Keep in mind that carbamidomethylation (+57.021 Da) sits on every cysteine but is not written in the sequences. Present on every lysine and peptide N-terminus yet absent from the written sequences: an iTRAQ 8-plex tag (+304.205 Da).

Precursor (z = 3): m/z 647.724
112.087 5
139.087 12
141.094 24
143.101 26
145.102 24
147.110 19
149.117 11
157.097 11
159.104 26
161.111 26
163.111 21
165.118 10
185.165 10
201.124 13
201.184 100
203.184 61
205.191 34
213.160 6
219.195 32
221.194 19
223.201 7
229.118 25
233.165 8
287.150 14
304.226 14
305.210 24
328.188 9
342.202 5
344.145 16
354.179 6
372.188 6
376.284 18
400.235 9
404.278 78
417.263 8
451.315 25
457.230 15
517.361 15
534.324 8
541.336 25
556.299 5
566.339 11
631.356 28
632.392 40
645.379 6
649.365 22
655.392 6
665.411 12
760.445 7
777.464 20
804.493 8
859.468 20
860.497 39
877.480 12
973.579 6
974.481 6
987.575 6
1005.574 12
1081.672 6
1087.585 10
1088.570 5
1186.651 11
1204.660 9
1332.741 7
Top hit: VLDLDLFRVDK
How sure: 99%
Competing matches: none found
Elemental formula: C75[13C]14H149N21[15N]2O24; Cleavages seen: 8 of 10; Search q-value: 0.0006; Source protein: Serine--tRNA ligase, cytoplasmic (Sars1, Q6P799); Protein positions: 2-12; Order taken from the database: L4-D5, F7-R8
Assigned peaks: 451.315 -> y1 +K, 566.339 -> y2 +D, 665.411 -> y3 +V, 1081.672 -> y6 +LFR, 541.336 -> y6²⁺, 655.392 -> y8²⁺ +LD, 404.278 -> b1 +V, 517.361 -> b2 +L, 632.392 -> b3 +D, 860.497 -> b5 +LD, 973.579 -> b6 +L, 804.493 -> y4-NH3, 760.445 -> y10-H2O²⁺, 376.284 -> a1, 342.202 -> int(LDL), 344.145 -> int(DLD), 417.263 -> int(LFR), 457.230 -> int(LDLD), 112.087 -> imm R-NH3, 305.210 -> cleaved tag

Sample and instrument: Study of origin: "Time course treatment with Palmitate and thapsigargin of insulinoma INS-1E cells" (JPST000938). The sample material stems from Rattus rattus. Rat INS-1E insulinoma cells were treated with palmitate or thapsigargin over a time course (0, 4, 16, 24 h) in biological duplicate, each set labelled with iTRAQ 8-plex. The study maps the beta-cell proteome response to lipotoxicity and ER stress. The sample: material: INS-1E insulinoma cells; strain: INS-1E. Digestion: trypsin. Precursors were fragmented using HCD; instrument: LTQ Orbitrap Velos.